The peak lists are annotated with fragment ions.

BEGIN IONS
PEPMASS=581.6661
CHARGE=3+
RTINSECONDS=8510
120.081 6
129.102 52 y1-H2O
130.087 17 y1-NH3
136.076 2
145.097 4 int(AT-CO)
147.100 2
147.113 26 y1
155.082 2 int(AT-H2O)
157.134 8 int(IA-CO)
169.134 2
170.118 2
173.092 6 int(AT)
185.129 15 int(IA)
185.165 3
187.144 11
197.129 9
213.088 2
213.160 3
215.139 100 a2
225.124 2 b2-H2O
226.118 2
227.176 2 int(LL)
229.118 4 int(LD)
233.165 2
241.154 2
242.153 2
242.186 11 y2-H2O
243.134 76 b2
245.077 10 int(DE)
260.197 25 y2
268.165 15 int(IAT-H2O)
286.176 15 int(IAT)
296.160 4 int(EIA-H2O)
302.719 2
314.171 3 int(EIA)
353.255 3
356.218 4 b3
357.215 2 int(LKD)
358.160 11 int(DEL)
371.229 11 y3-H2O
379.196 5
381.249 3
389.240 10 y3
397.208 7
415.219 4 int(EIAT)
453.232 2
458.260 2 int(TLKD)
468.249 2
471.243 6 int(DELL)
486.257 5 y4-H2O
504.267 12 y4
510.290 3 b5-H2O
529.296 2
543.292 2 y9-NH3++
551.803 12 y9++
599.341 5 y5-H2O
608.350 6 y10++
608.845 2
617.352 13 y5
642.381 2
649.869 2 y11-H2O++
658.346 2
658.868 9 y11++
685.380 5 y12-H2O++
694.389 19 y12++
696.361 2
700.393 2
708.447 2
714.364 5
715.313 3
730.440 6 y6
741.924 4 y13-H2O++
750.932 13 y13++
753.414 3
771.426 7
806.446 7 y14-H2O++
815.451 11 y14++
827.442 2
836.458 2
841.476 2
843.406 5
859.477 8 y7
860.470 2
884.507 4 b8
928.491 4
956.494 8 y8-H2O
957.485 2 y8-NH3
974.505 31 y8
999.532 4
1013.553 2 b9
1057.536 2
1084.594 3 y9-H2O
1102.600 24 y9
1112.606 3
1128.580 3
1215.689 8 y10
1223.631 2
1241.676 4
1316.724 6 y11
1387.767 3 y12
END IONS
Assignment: IEIATLKDELLDELK (99%)
Bond coverage: 14 of 14

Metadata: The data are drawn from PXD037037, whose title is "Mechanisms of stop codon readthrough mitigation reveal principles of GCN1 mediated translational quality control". Organisms in this study: Caenorhabditis elegans and Homo sapiens. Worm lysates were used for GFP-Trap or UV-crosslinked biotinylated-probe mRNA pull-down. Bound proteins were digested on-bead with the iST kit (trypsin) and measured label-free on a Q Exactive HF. Proteins were subjected to digestion with trypsin. Run on Q Exactive HF, fragmented with HCD.